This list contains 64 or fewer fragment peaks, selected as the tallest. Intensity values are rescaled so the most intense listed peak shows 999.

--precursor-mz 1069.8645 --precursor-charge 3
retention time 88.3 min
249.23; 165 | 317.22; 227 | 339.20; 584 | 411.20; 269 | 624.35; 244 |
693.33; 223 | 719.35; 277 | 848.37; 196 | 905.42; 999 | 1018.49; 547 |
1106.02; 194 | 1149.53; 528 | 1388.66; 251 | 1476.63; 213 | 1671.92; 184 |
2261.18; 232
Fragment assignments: [(317.22, "y3"), (339.20, "PLQ internal"), (411.20, "PNAQ internal"), (624.35, "b5"), (719.35, "y7"), (905.42, "y9"), (1018.49, "y10"), (1106.02, "y20^2"), (1149.53, "y11"), (1388.66, "b11")]
Ranked matches:
1. WVPLQPEFIDYPNAQFLMIGEATDDLGK, probability 0.90
Modifications: none; Chemical formula: C149H219N33O44S; Theoretical neutral mass: 3206.5634 Da; Error: +2.6 ppm; Intensity explained: 77%; Cleavages seen: 8 of 27; Species: Aspergillus brasiliensis; Order not shown by the fragments: W1-Q5, P6-F8, I9-Y11, P12-L17, G20-E21, A22-D25, L26-K28

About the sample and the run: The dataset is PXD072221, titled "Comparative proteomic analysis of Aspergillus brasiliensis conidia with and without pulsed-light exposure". Source species: Aspergillus brasiliensis CBS 101740. Recorded for this sample: strain: CBS 101740; material: conidia; treatment: untreated control; dose: 0 J/cm2. The digestion used trypsin. These spectra were measured on Q Exactive HF.